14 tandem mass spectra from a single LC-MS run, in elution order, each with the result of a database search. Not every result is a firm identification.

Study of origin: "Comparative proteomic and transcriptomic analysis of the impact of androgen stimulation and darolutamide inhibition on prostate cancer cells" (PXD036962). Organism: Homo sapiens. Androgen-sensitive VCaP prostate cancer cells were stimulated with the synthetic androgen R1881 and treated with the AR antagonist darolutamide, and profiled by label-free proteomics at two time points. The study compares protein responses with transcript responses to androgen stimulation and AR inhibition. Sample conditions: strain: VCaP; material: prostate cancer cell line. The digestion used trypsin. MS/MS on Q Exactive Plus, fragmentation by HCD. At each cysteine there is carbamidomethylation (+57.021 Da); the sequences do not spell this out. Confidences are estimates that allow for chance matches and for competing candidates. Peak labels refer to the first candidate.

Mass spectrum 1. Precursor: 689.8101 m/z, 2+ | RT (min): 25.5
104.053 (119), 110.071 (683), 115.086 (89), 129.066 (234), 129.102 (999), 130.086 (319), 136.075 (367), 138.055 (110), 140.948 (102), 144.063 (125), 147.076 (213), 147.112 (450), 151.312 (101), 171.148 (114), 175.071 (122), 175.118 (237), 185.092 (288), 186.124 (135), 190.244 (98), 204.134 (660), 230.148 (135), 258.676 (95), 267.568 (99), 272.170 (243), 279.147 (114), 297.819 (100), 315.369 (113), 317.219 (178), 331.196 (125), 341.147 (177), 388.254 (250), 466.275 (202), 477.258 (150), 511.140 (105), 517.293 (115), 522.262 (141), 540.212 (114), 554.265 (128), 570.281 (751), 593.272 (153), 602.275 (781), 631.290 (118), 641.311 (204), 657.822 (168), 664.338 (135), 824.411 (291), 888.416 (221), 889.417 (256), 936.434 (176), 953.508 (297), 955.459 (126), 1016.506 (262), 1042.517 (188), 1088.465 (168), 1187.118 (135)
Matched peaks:
147.112	y(1) +K
204.134	y(2) +G
317.219	y(3) +L
388.254	y(4) +A
517.293	y(5) +E
664.338	y(6) +M[+15.9949]
888.416	y(8) +SH
602.275	y(11)²⁺ +PSM
175.071	b(2) +SS
129.102	y(1)-H2O
130.086	y(1)-NH3
186.124	y(2)-H2O
955.459	y(9)-CH4SO
1088.465	y(10)-H2O
570.281	y(11)-CH4SO²⁺
593.272	y(11)-H2O²⁺
341.147	b(4)-H2O
147.076	a(2)
104.053	imm M
110.071	imm H
889.417	y(8) 13C
Ranking:
  SSPSMSHM[+15.9949]EALGK selected as M+1 (confidence 0.98)
Backbone bonds with an ion: 8 of 12 | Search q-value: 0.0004 | Source protein: Calmodulin-regulated spectrin-associated protein 3 (CAMSAP3, Q9P1Y5) | Neutral mass: 1377.606 Da (M+1 peak)

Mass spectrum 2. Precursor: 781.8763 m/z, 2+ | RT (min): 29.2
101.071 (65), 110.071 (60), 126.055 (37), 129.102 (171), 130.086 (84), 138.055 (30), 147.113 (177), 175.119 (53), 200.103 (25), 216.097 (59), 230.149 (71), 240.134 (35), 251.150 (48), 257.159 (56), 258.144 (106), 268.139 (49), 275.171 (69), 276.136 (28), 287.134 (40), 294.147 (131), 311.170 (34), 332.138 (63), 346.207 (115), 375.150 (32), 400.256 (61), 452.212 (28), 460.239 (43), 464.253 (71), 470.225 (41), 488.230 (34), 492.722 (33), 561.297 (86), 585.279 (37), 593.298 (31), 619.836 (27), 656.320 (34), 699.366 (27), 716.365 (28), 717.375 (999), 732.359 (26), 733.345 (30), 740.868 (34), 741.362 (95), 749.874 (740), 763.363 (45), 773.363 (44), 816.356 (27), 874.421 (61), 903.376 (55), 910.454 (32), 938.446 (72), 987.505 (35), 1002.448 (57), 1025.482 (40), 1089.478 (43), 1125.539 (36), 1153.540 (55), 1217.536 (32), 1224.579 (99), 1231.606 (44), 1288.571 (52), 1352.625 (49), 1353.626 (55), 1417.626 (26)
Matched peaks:
147.113	y(1) +K
275.171	y(2) +Q
346.207	y(3) +A
561.297	y(5) +SQ
1231.606	y(12)
332.138	b(2) +[+27.9949]-M[+15.9949]R
585.279	b(5) +PGV
656.320	b(6) +A
903.376	b(8) +CS
1002.448	b(9) +V
1089.478	b(10) +S
1217.536	b(11) +Q
1288.571	b(12) +A
129.102	y(1)-H2O
130.086	y(1)-NH3
257.159	y(2)-H2O
258.144	y(2)-NH3
268.139	b(2)-CH4SO
938.446	b(9)-CH4SO
492.722	b(9)-H2O²⁺
1025.482	b(10)-CH4SO
1153.540	b(11)-CH4SO
1224.579	b(12)-CH4SO
1352.625	b(13)-CH4SO
749.874	parent-CH4SO²⁺
773.363	parent-NH3²⁺
287.134	internal SQA
101.071	imm Q
1353.626	b(13)-CH4SO 13C
Ranking:
  [+27.9949]-M[+15.9949]RPGVACSVSQAQK (confidence 0.80)
  something else (confidence 0.20)
Neutral mass: 1561.738 Da

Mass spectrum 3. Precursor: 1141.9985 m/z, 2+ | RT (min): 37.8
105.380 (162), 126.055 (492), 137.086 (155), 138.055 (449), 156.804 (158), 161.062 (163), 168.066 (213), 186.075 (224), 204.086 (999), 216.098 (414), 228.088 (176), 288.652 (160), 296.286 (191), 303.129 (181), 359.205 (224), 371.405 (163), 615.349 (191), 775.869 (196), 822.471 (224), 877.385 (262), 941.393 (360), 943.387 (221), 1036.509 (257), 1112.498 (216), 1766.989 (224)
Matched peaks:
359.205	y(3) +PSR
941.393	y(9)
216.098	b(2) +SQ
303.129	b(3) +S
Ranking:
  SQSFNTDTTTSGISSM[+15.9949]SSSPSR selected as M+2 (confidence 0.55)
  something else (confidence 0.45)
Neutral mass: 2281.982 Da (M+2 peak)

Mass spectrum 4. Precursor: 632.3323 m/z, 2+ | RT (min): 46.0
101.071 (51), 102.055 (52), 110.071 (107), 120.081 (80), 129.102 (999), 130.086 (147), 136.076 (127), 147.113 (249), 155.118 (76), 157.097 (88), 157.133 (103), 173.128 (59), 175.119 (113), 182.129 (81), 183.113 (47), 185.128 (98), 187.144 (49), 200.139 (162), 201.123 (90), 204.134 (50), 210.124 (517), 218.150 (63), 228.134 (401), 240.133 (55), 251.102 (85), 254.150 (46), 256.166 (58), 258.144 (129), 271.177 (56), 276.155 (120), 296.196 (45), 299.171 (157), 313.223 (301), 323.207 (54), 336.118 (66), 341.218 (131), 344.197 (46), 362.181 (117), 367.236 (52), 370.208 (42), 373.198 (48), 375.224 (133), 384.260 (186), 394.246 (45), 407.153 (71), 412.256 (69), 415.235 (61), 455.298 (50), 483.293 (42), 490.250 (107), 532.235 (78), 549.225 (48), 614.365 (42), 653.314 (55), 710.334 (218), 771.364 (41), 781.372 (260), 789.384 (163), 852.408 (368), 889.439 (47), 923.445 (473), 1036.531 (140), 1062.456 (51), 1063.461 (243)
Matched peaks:
147.113	y(1) +K
276.155	y(2) +E
375.224	y(3) +V
490.250	y(4) +D
653.314	y(5) +Y
710.334	y(6) +G
781.372	y(7) +A
852.408	y(8) +A
923.445	y(9) +A
1036.531	y(10) +L
157.097	b(1) +[+27.9949]-K
228.134	b(2) +A
341.218	b(3) +L
412.256	b(4) +A
483.293	b(5) +A
889.439	b(9)
130.086	y(1)-NH3
258.144	y(2)-H2O
210.124	b(2)-H2O
323.207	b(3)-H2O
394.246	b(4)-H2O
129.102	a(1)
200.139	a(2)
313.223	a(3)
384.260	a(4)
455.298	a(5)
157.133	internal AL-CO
185.128	internal AL
256.166	internal ALA
336.118	internal GYD
407.153	internal AGYD
102.055	imm E
136.076	imm Y
Ranking:
  [+27.9949]-KALAAAGYDVEK (confidence 0.85)
  something else (confidence 0.15)
Backbone bonds with an ion: 11 of 11 | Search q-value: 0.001 | Neutral mass: 1262.650 Da

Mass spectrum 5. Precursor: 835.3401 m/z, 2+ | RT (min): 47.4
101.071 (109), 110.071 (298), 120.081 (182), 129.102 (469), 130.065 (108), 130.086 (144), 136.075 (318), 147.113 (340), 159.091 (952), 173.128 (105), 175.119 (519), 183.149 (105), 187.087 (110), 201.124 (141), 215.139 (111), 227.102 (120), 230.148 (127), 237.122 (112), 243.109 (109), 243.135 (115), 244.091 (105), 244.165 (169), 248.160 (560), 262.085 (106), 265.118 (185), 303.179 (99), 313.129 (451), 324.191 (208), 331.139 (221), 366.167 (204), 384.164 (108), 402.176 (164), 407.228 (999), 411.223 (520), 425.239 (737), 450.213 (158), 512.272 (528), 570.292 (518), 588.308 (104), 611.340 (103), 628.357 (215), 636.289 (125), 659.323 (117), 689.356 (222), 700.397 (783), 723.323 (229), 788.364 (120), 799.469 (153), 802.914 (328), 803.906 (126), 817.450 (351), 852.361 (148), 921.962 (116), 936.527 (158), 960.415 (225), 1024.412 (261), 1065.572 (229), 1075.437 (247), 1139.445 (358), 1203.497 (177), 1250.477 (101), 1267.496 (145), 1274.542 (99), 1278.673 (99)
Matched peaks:
175.119	y(1) +R
303.179	y(2) +Q
450.213	y(3) +M[+15.9949]
636.289	y(4) +W
723.323	y(5) +S
852.361	y(6) +E
1024.412	y(8) +GD
1139.445	y(9) +D
1267.496	y(10) +Q
331.139	b(3) +GSW
402.176	b(4) +A
659.323	y(5)-CH4SO
788.364	y(6)-CH4SO
960.415	y(8)-CH4SO
1075.437	y(9)-CH4SO
1203.497	y(10)-CH4SO
1250.477	y(10)-NH3
1274.542	y(11)-CH4SO
313.129	b(3)-H2O
384.164	b(4)-H2O
101.071	imm Q
159.091	imm W
Ranking:
  GSWAQDGDESWM[+15.9949]QR selected as M+1 (confidence 0.99)
Backbone bonds with an ion: 10 of 13 | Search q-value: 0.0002 | Source protein: Lysine-specific demethylase 2A (KDM2A, Q9Y2K7) | Neutral mass: 1668.666 Da (M+1 peak)

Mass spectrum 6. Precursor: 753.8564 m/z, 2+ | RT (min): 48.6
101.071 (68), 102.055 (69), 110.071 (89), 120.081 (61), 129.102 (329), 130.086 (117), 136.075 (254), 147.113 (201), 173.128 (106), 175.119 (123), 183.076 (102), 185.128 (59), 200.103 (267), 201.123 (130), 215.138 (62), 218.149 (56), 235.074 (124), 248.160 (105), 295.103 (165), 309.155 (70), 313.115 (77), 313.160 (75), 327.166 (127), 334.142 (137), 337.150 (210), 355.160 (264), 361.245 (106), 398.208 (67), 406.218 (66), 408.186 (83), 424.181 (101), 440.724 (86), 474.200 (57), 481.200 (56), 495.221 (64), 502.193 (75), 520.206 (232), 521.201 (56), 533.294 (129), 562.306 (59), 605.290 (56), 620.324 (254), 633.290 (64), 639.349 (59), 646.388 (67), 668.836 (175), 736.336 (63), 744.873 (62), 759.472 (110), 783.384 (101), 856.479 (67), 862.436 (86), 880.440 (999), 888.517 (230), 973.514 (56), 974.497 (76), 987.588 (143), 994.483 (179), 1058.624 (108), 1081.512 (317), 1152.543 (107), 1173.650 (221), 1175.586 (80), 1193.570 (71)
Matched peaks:
147.113	y(1) +K
248.160	y(2) +T
361.245	y(3) +L
533.294	y(5) +GD
620.324	y(6) +S
783.384	y(7) +Y
880.440	y(8) +P
440.724	y(8)²⁺
994.483	y(9) +N
1081.512	y(10) +S
1152.543	y(11) +A
355.160	b(4)
129.102	y(1)-H2O
130.086	y(1)-NH3
862.436	y(8)-H2O
337.150	b(4)-H2O
408.186	b(5)-H2O
495.221	b(6)-H2O
327.166	a(4)
173.128	internal SL-CO
185.128	internal LA
201.123	internal SL
215.138	internal LT
520.206	internal PYSGD
633.290	internal PYSGDL
136.075	imm Y
Ranking:
  D[-18.0106]GSLASNPYSGDLTK (confidence 0.65)
  DGS[-18.0106]LASNPYSGDLTK (confidence 0.20)
  something else (confidence 0.15)
Source protein: Ubiquitin-associated protein 2-like (UBAP2L, Q14157) | Neutral mass: 1505.698 Da

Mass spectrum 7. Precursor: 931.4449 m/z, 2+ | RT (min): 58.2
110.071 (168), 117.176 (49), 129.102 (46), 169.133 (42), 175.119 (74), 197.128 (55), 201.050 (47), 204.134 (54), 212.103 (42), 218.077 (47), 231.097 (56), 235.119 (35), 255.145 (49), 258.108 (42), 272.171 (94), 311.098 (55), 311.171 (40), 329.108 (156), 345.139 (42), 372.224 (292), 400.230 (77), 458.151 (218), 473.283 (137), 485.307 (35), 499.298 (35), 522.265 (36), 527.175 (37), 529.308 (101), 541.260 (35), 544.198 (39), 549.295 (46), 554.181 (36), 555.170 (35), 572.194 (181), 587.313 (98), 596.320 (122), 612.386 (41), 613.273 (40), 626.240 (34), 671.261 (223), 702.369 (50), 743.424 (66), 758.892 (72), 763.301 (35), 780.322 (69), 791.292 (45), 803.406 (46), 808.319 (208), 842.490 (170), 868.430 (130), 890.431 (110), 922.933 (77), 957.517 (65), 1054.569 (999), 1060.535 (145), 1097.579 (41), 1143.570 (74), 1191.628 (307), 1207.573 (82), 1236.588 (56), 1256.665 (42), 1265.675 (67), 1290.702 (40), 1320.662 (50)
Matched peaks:
175.119	y(1) +R
272.171	y(2) +P
400.230	y(3) +Q
499.298	y(4) +V
612.386	y(5) +L
743.424	y(6) +M
842.490	y(7) +V
957.517	y(8) +D
1054.569	y(9) +P
1191.628	y(10) +H
596.320	y(10)²⁺
1290.702	y(11) +V
201.050	b(2) +[+27.9949]-GD
329.108	b(3) +Q
458.151	b(4) +E
572.194	b(5) +N
671.261	b(6) +V
808.319	b(7) +H
255.145	y(2)-NH3
587.313	y(10)-H2O²⁺
311.098	b(3)-H2O
554.181	b(5)-H2O
555.170	b(5)-NH3
791.292	b(7)-NH3
544.198	a(5)
780.322	a(7)
922.933	parent-NH3²⁺
235.119	internal HP
258.108	internal QE
110.071	imm H
Ranking:
  [+27.9949]-GDQENVHPDVMLVQPR (confidence 0.90)
Backbone bonds with an ion: 14 of 15 | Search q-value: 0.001 | Source protein: Importin subunit beta-1 (KPNB1, Q14974) | Neutral mass: 1860.875 Da

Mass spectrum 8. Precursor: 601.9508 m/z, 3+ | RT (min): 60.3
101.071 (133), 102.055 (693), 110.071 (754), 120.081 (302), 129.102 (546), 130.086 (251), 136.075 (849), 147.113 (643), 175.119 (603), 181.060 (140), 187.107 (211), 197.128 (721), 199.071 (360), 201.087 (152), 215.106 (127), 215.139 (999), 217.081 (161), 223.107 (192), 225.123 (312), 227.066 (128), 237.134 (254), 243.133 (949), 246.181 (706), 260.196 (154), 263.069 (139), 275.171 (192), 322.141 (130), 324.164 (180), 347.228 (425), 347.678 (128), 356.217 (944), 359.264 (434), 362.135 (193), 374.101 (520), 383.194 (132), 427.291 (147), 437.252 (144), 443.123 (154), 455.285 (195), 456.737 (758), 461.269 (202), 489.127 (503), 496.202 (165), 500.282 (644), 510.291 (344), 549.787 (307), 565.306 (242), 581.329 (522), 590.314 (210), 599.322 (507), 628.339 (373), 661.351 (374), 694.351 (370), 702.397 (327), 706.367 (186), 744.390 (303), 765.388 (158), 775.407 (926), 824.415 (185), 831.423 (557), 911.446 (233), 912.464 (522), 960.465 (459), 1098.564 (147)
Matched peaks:
175.119	y(1) +R
500.282	y(4) +PLD
628.339	y(5) +Q
775.407	y(6) +F
912.464	y(7) +H
456.737	y(7)²⁺
1098.564	y(9) +SV
549.787	y(9)²⁺
599.322	y(10)²⁺ +V
706.367	y(12)²⁺ +DV
590.314	y(10)-H2O²⁺
227.066	b(2)-H2O
374.101	b(3)-H2O
489.127	b(4)-H2O
102.055	a(1)
217.081	a(2)
324.164	internal SVH
362.135	internal M[+15.9949]DV
101.071	imm Q
110.071	imm H
120.081	imm F
Ranking:
  EDM[+15.9949]DVVSVHFQPLDR selected as M+1 (confidence 0.99)
Backbone bonds with an ion: 8 of 14 | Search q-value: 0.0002 | Source protein: Post-GPI attachment to proteins factor 6 (PGAP6, Q9HCN3) | Neutral mass: 1802.831 Da (M+1 peak)

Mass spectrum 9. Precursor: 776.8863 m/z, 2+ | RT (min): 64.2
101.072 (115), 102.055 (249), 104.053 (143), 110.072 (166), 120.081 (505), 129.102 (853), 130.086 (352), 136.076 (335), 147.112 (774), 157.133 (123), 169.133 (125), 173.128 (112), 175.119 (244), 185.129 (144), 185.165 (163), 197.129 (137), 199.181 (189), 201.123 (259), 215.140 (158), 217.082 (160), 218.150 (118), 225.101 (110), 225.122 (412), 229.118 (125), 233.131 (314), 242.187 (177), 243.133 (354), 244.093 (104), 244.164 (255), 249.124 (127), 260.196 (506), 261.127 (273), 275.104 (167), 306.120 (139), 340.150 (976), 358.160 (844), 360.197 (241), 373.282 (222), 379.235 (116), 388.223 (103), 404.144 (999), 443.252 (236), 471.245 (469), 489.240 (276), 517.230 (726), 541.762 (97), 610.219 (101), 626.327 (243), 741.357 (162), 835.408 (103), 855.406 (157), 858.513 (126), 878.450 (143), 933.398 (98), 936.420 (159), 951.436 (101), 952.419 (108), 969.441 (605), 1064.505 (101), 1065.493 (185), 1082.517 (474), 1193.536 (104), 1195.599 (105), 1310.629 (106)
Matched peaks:
147.112	y(1) +K
626.327	y(5)
741.357	y(6) +D
855.406	y(7) +N
969.441	y(8) +N
1082.517	y(9) +I
541.762	y(9)²⁺
1195.599	y(10) +I
1310.629	y(11) +D
243.133	b(2) +[+27.9949]-LT
358.160	b(3) +D
471.245	b(4) +I
1064.505	b(9)
1193.536	b(10) +E
129.102	y(1)-H2O
130.086	y(1)-NH3
951.436	y(8)-H2O
952.419	y(8)-NH3
1065.493	y(9)-NH3
225.122	b(2)-H2O
340.150	b(3)-H2O
215.140	a(2)
443.252	a(4)
201.123	internal DI-CO
217.082	internal TD
229.118	internal DI
244.093	internal EN
102.055	imm E
110.072	imm H
Ranking:
  [+27.9949]-LTDIINNDHENVK (confidence 0.90)
Backbone bonds with an ion: 10 of 12 | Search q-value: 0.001 | Source protein: Glycerol-3-phosphate dehydrogenase 1-like protein (GPD1L, Q8N335) | Neutral mass: 1551.758 Da

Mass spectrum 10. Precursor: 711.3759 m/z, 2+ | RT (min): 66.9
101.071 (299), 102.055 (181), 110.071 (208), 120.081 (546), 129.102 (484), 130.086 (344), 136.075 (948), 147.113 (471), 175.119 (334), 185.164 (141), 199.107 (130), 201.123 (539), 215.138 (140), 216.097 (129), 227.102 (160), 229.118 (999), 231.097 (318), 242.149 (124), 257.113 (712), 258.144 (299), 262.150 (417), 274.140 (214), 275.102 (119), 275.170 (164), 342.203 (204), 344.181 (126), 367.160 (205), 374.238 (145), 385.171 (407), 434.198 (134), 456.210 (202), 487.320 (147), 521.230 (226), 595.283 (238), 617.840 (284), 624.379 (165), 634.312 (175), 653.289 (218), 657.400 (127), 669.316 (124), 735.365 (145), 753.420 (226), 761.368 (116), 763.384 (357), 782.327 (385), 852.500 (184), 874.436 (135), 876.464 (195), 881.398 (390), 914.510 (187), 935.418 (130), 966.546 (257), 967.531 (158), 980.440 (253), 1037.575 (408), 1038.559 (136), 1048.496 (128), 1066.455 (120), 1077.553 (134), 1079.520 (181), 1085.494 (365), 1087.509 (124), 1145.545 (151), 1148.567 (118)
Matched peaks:
147.113	y(1) +K
275.170	y(2) +Q
374.238	y(3) +V
487.320	y(4) +L
624.379	y(5) +H
753.420	y(6) +E
852.500	y(7) +V
966.546	y(8) +N
1037.575	y(9) +A
257.113	b(2) +[+27.9949]-DL
385.171	b(3) +Q
456.210	b(4) +A
669.316	b(6) +NV
935.418	b(8) +EH
1048.496	b(9) +L
129.102	y(1)-H2O
130.086	y(1)-NH3
258.144	y(2)-NH3
367.160	b(3)-H2O
229.118	a(2)
101.071	imm Q
102.055	imm E
110.071	imm H
Ranking:
  [+27.9949]-DLQANVEHLVQK (confidence 0.75)
  something else (confidence 0.25)
Neutral mass: 1420.737 Da

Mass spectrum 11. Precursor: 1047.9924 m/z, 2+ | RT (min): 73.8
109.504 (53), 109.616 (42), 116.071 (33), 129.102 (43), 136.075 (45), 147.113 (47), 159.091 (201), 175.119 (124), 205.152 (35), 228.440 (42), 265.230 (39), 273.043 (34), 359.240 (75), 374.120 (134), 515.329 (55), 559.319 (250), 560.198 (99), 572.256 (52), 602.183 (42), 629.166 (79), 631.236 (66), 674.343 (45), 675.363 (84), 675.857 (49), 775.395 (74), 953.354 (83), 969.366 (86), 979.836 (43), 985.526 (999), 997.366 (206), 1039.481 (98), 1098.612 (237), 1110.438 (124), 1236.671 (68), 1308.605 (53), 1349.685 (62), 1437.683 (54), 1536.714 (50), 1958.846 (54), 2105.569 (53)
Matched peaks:
175.119	y(1) +R
359.240	y(3) +LA
559.319	y(5) +AE
674.343	y(6) +D
775.395	y(7) +T
985.526	y(9) +PL
1098.612	y(10) +L
675.363	y(12)²⁺ +NH
374.120	b(3) +[+27.9949]-SEE
560.198	b(4) +W
631.236	b(5) +A
997.366	b(8) +DNH
1110.438	b(9) +L
969.366	a(8)
1039.481	parent-NH3²⁺
159.091	imm W
Ranking:
  [+27.9949]-SEEWADNHLPLTDAELAR (confidence 0.90)
Backbone bonds with an ion: 11 of 17 | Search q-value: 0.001 | Source protein: Perilipin-3 (PLIN3, O60664) | Neutral mass: 2093.970 Da

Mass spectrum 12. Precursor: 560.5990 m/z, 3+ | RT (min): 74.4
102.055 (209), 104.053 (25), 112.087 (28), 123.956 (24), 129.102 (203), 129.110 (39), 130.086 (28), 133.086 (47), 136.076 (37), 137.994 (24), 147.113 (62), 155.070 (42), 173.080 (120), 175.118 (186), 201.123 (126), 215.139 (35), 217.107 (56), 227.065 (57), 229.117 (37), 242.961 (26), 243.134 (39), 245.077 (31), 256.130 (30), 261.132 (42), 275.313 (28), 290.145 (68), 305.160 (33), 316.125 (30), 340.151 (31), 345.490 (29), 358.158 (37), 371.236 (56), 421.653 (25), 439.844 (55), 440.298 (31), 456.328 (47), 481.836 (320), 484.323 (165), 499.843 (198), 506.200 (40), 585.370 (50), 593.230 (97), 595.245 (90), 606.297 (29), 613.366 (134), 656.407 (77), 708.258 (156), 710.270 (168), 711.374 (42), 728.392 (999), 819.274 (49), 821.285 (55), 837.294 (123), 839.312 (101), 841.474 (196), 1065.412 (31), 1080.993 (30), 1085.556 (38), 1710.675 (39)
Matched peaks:
175.118	y(1) +R
290.145	y(2) +D
595.245	y(4) +SW[+31.9898]
710.270	y(5) +D
839.312	y(6) +E
371.236	b(3) +RLT
484.323	b(4) +L
613.366	b(5) +E
728.392	b(6) +D
841.474	b(7) +L
1085.556	b(9) +ED
711.374	b(6)-NH3
456.328	a(4)
585.370	a(5)
201.123	internal DL-CO
215.139	internal LT
227.065	internal ED-H2O
229.117	internal DL
243.134	internal LE
245.077	internal ED
340.151	internal LED-H2O
358.158	internal LED
102.055	imm E
112.087	imm R-NH3
Ranking:
  RLTLEDLEDSW[+31.9898]DR (confidence 0.90)
Backbone bonds with an ion: 9 of 12 | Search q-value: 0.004 | Source protein: Pre-mRNA-processing-splicing factor 8 (PRPF8, Q6P2Q9) | Neutral mass: 1678.775 Da

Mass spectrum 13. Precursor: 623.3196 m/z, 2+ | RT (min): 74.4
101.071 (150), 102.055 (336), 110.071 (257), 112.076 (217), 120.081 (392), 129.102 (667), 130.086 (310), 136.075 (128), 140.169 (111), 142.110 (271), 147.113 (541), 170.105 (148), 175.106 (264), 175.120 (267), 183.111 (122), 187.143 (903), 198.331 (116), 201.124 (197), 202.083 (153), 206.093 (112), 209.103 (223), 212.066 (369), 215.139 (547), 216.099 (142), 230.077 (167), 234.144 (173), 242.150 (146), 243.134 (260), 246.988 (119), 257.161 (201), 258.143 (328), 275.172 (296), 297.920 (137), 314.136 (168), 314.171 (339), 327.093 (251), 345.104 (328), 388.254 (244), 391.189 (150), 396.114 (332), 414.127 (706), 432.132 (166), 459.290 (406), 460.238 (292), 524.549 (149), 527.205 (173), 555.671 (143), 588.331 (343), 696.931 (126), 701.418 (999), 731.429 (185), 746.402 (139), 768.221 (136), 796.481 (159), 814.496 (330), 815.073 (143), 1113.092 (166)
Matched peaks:
147.113	y(1) +K
275.172	y(2) +Q
388.254	y(3) +I
459.290	y(4) +A
588.331	y(5) +E
701.418	y(6) +L
814.496	y(7) +I
230.077	b(2) +[+27.9949]-NS
345.104	b(3) +D
432.132	b(4) +S
129.102	y(1)-H2O
130.086	y(1)-NH3
257.161	y(2)-H2O
258.143	y(2)-NH3
796.481	y(7)-H2O
212.066	b(2)-H2O
327.093	b(3)-H2O
414.127	b(4)-H2O
527.205	b(5)-H2O
202.083	a(2)
183.111	internal SI-H2O
201.124	internal SI
215.139	internal LE-CO
242.150	internal IQ
243.134	internal LE
314.171	internal LEA
101.071	imm Q
102.055	imm E
Ranking:
  [+27.9949]-NSDSILEAIQK (confidence 0.90)
Backbone bonds with an ion: 9 of 10 | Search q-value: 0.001 | Source protein: NADH dehydrogenase [ubiquinone] flavoprotein 2, mitochondrial (NDUFV2, P19404) | Neutral mass: 1244.625 Da

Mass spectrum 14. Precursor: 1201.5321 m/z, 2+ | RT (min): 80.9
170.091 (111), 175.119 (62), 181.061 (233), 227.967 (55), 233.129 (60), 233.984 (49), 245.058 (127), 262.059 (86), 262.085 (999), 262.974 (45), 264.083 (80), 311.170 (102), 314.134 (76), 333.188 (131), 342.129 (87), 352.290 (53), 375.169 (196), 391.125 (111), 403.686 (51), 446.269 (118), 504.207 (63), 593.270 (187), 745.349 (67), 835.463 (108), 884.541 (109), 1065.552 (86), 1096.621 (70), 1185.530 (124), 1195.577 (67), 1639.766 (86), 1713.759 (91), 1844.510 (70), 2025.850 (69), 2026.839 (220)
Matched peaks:
175.119	y(1) +R
333.188	y(3) +GT
446.269	y(4) +L
835.463	y(7) +FLE
1065.552	y(9) +TE
262.085	b(2) +NM[+15.9949]
375.169	b(3) +I
245.058	b(2)-NH3
311.170	b(3)-CH4SO
314.134	internal PDT
Ranking:
  NM[+15.9949]IPDTEMEEETEFLELGTR selected as M+2 (confidence 0.90)
Backbone bonds with an ion: 7 of 19 | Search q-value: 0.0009 | Source protein: Protein prune homolog 2 (PRUNE2, Q8WUY3) | Neutral mass: 2401.050 Da (M+2 peak)